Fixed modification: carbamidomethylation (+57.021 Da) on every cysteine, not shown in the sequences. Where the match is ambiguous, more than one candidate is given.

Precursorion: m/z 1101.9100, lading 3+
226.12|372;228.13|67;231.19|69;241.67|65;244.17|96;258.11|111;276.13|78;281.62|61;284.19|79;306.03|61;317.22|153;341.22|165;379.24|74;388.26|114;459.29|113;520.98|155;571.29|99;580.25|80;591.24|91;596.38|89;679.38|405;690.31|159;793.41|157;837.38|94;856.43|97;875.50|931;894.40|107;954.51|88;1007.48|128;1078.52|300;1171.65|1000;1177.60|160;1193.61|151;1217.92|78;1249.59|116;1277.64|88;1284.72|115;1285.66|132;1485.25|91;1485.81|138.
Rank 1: DAFQEVFGLAVVVGEAGQSNIAPQPVGYAAGLK as its M+1 isotope
Posterior probability: 90%
Modifications: none | Monoisotopic mass: 3301.6983 Da | Explained intensity: 70% | Backbone bonds with an ion: 14 of 32 | From protein: Protein PRRC1 (PRRC1, Q96M27) | Position in protein: 275-307
Labelled peaks: 317.22 -> y3 | 388.26 -> y4 | 459.29 -> y5 | 679.38 -> y7 | 875.50 -> y9 | 1171.65 -> y12 | 1485.81 -> y15 | 591.24 -> b5 | 690.31 -> b6 | 837.38 -> b7 | 894.40 -> b8 | 1007.48 -> b9 | 1078.52 -> b10 | 1177.60 -> b11 | 226.12 -> int PQ | 228.13 -> int NI | 258.11 -> int QE | 276.13 -> int FQ | 341.22 -> int GLAV

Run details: The sample under study is from Homo sapiens. Sample details: strain: K562; material: cultured cells; fraction: SCX fraction 4; method: Q Exactive, label-free. Protease used: trypsin. Fragmentation was done with HCD.